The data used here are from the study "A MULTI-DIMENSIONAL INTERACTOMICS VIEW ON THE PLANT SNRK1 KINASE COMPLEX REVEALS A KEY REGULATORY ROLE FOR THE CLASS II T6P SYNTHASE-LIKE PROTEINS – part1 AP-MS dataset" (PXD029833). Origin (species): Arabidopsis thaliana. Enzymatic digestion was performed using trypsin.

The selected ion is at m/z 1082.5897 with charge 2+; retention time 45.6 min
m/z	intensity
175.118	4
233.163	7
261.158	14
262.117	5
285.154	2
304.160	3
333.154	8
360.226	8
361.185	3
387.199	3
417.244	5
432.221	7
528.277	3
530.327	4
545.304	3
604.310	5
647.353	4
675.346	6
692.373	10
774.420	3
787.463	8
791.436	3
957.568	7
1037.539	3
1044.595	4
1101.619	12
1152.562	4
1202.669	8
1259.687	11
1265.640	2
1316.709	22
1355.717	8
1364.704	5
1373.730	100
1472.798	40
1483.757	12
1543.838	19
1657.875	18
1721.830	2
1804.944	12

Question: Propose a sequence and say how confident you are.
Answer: FLVFNAVGGGTGSGLGSLLLER
Estimated confidence: very high

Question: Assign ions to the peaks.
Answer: y15 = 1373.730, y16 = 1472.798, y14 = 1316.709, y17 = 1543.838, y18 = 1657.875, b2 = 261.158, y11 = 1101.619, y19 = 1804.944, y13 = 1259.687, b6 = 692.373, internal-FNA = 333.154, y7 = 787.463, y12 = 1202.669, b3 = 360.226, y15-H2O = 1355.717, y9 = 957.568, internal-VFNA = 432.221, a2 = 233.163, b6-NH3 = 675.346, y3 = 417.244, b5-NH3 = 604.310, internal-FN = 262.117, y4 = 530.327, y10 = 1044.595, y1 = 175.118, y2 = 304.160, b7 = 791.436, b7-NH3 = 774.420, internal-VFN = 361.185, internal-NAV = 285.154

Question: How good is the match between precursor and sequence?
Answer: Error -1.8 ppm vs. calculated m/z 1082.5917.

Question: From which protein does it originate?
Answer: Tubulin alpha-2 chain (TUBA2, B9DGT7), residues 135 to 156; the same sequence is also encoded elsewhere (other genes: 7).

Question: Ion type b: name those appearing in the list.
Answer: b2, b3, b6 and b7.